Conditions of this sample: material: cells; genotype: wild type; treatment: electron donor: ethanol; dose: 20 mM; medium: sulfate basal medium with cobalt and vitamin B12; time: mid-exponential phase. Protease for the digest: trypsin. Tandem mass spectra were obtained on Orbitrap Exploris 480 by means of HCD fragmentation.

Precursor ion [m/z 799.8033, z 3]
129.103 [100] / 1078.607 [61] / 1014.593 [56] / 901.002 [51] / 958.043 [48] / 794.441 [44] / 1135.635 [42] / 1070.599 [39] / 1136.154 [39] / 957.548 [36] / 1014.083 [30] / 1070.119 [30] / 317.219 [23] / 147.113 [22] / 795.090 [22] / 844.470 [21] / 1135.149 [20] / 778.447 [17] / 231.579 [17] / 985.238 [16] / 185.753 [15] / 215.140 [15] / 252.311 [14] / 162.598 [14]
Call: KIEILNMMLQGALRAEGLVGLK
Confidence: 0.90
Monoisotopic mass: 2396.3647 Da; Error: +9.7 ppm; Explained intensity: 59%; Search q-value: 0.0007; Observed mass: 2396.388 Da
Fragment annotation:
147.113	y1
317.219	y3
778.447	y15^2
901.002	y17^2
957.548	y18^2
1014.083	y19^2
1078.607	y20^2
1135.149	y21^2
129.103	y1-H2O
958.043	y18^2 iso1
1014.593	y19^2 iso1